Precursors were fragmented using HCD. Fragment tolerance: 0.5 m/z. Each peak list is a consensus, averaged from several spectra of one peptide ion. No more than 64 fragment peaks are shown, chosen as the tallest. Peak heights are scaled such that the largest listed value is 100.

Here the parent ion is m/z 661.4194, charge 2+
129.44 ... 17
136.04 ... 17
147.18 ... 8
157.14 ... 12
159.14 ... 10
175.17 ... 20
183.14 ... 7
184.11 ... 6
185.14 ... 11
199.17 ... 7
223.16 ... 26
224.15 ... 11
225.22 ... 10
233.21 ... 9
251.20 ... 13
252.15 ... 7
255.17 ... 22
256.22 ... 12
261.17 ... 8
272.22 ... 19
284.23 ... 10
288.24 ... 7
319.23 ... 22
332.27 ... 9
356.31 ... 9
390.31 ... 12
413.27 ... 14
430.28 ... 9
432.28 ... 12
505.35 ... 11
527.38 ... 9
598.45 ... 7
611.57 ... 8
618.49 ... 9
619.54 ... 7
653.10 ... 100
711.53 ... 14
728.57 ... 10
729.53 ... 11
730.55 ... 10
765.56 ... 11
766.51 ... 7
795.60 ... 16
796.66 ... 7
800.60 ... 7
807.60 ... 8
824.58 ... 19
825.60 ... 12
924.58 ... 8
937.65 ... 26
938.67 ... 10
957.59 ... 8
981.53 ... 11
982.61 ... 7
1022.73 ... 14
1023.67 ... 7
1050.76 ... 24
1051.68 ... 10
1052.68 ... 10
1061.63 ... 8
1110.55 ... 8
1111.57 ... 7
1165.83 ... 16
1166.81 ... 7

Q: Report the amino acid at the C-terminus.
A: Arginine (R).

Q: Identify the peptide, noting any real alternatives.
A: RLQEAILLIPR
Match confidence: 99%

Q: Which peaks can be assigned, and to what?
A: 157.14 is y1-H2O | 175.17 is y1 | 255.17 is y2-NH3 | 272.22 is y2 | 356.31 is b6²⁺ | 527.38 is b4 | 598.45 is b5 | 611.57 is y5 | 711.53 is b6 | 795.60 is y7 | 807.60 is b7-NH3 | 824.58 is b7 | 825.60 is b7 iso1 | 924.58 is y8 | 937.65 is b8 | 938.67 is b8 iso1 | 1022.73 is a9 | 1050.76 is b9 | 1051.68 is b9 iso1 | 1052.68 is y9 | 1165.83 is y10 | 1166.81 is y10 iso1

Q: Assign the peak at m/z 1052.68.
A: m/z 1052.68 represents y9, namely the last 9 residues (QEAILLIPR), charge 1+.

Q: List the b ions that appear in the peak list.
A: b4, b5, b6, b7, b8 and b9.

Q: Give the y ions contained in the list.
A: y1, y2, y5, y7, y8, y9 and y10.